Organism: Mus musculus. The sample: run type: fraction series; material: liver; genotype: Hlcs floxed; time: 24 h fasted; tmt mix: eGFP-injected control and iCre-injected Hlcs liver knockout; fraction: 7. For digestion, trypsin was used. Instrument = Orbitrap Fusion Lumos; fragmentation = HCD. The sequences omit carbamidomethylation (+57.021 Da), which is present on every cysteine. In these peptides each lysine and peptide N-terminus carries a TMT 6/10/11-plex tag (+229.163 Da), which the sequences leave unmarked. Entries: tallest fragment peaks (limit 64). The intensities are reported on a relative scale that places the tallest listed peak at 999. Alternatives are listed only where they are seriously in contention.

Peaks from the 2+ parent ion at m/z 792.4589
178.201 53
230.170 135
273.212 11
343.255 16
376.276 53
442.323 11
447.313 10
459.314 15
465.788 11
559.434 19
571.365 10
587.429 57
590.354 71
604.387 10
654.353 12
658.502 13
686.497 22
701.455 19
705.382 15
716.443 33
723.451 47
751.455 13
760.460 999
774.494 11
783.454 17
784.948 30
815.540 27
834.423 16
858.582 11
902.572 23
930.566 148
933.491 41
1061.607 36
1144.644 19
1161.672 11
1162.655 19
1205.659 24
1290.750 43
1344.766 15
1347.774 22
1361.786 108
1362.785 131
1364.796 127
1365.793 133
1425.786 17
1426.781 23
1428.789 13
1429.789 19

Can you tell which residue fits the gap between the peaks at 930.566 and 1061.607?
The difference is 131.041, which corresponds to methionine (M), residue mass 131.040.

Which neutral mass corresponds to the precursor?
A neutral mass of 1582.903 Da follows from (m/z − 1.00728) × 2.

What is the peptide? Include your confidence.
KVEDMM[+15.9949]K
Reliability: good, 90%
Could also be: KVEDM[+15.9949]MK - speculative, 5%
The doubt is over which residue is modified.

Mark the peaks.
ion	m/z
y1	376.28
y3	654.35
b1	587.43
b2	686.50
b3	815.54
b4	930.57
b4++	465.79
b5	1061.61
y2-CH4SO	459.31
y3-CH4SO	590.35
y4-CH4SO	705.38
y5-CH4SO	834.42
y6-CH4SO	933.49
b6-CH4SO	1144.64
a1	559.43
a2	658.50
a4	902.57
precursor-CH4SO++	760.46
precursor-H2O++	783.45
intact tag	230.17

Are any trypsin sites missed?
The missed-cleavage count is 1, with no cut after K1.

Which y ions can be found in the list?
y1 and y3.

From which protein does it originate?
Elongation factor 2 (Eef2, P58252), residues 252 to 258.